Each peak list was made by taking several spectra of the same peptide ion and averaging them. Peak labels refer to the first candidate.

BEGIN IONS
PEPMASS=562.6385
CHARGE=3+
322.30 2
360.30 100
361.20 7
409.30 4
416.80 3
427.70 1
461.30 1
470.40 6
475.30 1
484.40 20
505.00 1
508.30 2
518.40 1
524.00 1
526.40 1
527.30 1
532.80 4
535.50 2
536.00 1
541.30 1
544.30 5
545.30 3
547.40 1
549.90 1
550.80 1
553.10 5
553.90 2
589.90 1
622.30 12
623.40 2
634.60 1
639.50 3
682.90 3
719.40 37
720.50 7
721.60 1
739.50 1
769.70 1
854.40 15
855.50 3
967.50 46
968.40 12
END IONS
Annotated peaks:
| m/z | ion |
|---|---|
| 360.30 | y(7)^2 |
| 409.30 | y(3) |
| 416.80 | y(8)^2 |
| 484.40 | b(8)^2 |
| 508.30 | y(4) |
| 532.80 | b(9)^2 |
| 622.30 | y(6) |
| 623.40 | y(6) 13C |
| 639.50 | b(12)^2 |
| 682.90 | b(13)^2 |
| 719.40 | y(7) |
| 720.50 | y(7) 13C |
| 854.40 | b(7) |
| 855.50 | b(7) 13C |
| 967.50 | b(8) |
| 968.40 | b(8) 13C |
Proposed peptide: IHLFDIDIPGGVSFR, almost certain
PTMs: none; Molecular formula: C79H120N20O21; Monoisotopic mass: 1684.8937 Da; Matched intensity: 83%; Bond coverage: 6 of 14; Taxon: Schizosaccharomyces pombe

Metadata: The sample was prepared from Schizosaccharomyces pombe. Precursor fragmentation: CID. The fragment scans are low resolution (about ±0.5 m/z).